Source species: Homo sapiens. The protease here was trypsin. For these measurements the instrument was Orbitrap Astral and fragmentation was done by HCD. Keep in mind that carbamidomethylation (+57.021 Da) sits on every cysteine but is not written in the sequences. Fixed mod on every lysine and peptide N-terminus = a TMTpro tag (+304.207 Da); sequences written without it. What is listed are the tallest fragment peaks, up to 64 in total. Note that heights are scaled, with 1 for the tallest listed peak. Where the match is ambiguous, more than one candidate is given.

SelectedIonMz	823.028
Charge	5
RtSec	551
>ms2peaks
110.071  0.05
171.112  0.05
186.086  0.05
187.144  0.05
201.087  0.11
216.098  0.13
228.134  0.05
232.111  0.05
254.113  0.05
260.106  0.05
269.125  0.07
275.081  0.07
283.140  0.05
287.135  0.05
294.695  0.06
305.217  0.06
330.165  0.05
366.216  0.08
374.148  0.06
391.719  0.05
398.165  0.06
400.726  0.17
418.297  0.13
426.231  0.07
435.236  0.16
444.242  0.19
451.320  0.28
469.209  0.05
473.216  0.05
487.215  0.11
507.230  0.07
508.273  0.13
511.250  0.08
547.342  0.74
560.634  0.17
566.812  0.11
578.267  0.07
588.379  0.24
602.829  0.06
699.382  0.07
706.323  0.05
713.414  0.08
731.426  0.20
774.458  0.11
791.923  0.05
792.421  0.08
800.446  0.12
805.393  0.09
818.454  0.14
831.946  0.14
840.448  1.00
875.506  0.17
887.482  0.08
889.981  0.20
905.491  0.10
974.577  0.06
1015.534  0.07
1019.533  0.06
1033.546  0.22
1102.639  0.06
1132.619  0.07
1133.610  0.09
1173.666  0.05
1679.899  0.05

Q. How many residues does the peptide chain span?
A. A total of 32 residues.

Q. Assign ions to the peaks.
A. 451.32 -> y_1, 588.38 -> y_2, 294.70 -> y_2++, 774.46 -> y_3, 875.51 -> y_4, 974.58 -> y_5, 1102.64 -> y_6, 1173.67 -> y_7, 699.38 -> y_9++, 791.92 -> y_11++, 1679.90 -> y_12, 840.45 -> y_12++, 560.63 -> y_12+++, 889.98 -> y_13++, 1019.53 -> y_15++, 418.30 -> b_1, 547.34 -> b_2, 731.43 -> b_4, 818.45 -> b_5, 905.49 -> b_6, 1033.55 -> b_7, 1132.62 -> b_8, 831.95 -> y_12-NH3++, 713.41 -> b_4-H2O, 800.45 -> b_5-H2O, 887.48 -> b_6-H2O, 1015.53 -> b_7-H2O, 171.11 -> internal VA, 186.09 -> internal GQ, 201.09 -> internal AE, 216.10 -> internal SQ, 228.13 -> internal QV, 232.11 -> internal CV-CO, 260.11 -> internal CV, 269.13 -> internal GQT-H2O, 275.08 -> internal NC, 283.14 -> internal PGQ, 287.14 -> internal GQT, 330.17 -> internal TLD, 374.15 -> internal NCV, 473.22 -> internal NCVV, 487.22 -> internal PSSSQ, 507.23 -> internal PGQSH, 578.27 -> internal PGQSHA, 110.07 -> imm. H, 305.22 -> tag ion, 792.42 -> y_11++ iso1

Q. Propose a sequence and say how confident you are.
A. {"IEPSSSQVAEGQTLDLNCVVPGQSHAQVTWHK": "99%"}

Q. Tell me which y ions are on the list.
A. y1, y2, y3, y4, y5, y6, y7, y9, y11, y12, y13 and y15.

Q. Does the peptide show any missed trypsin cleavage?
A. Zero missed sites.